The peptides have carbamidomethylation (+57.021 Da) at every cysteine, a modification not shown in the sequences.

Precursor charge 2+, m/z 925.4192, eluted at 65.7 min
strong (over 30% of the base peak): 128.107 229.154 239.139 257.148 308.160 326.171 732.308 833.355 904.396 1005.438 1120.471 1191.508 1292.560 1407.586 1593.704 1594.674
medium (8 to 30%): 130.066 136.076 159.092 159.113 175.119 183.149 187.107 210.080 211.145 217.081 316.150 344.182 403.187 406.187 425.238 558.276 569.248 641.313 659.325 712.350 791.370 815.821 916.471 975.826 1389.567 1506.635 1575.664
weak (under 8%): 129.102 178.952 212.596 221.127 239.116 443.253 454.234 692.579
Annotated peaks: 175.119 (y1 +R); 406.187 (y3 +CA); 569.248 (y4 +Y); 732.308 (y5 +Y); 833.355 (y6 +T); 904.396 (y7 +A); 1005.438 (y8 +T); 1120.471 (y9 +D); 1191.508 (y10 +A); 1292.560 (y11 +T); 1407.586 (y12 +D); 1506.635 (y13 +V); 1593.704 (y14 +S); 257.148 (b2 +(+42.01)-IT); 344.182 (b3 +S); 443.253 (b4 +V); 558.276 (b5 +D); 659.325 (b6 +T); 1389.567 (y12-H2O); 1575.664 (y14-H2O); 239.139 (b2-H2O); 326.171 (b3-H2O); 425.238 (b4-H2O); 641.313 (b6-H2O); 712.350 (b7-H2O); 128.107 (a1); 229.154 (a2); 159.113 (internal SV-CO); 187.107 (internal SV); 217.081 (internal DT); 316.150 (internal VDT); 136.076 (Imm-Y)
Best match: (+42.01)-ITSVDTADTATYYCAR
Estimated probability: 85%
Alternative assignments: other (confidence 15%)
Formula: C78H120N20O30S
Monoisotopic mass: 1848.8200 Da
Explained intensity: 81%
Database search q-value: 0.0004
Protein: Immunoglobulin heavy variable V8-12 (Ighv8-12, A0A0G2JDE1)
Location: 103-118
Species: Mus musculus
Order not fixed by the main ion series: I1-T2, C14-A15

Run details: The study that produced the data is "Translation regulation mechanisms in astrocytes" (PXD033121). The sample analysed here came from Mus musculus. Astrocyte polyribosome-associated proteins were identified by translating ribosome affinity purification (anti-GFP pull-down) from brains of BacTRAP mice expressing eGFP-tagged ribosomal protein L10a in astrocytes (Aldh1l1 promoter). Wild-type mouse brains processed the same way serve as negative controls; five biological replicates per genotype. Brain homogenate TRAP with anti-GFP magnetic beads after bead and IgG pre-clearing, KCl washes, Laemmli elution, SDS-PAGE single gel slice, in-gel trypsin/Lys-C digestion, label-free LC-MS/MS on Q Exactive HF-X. Proteolysis: trypsin. Fragmented by HCD.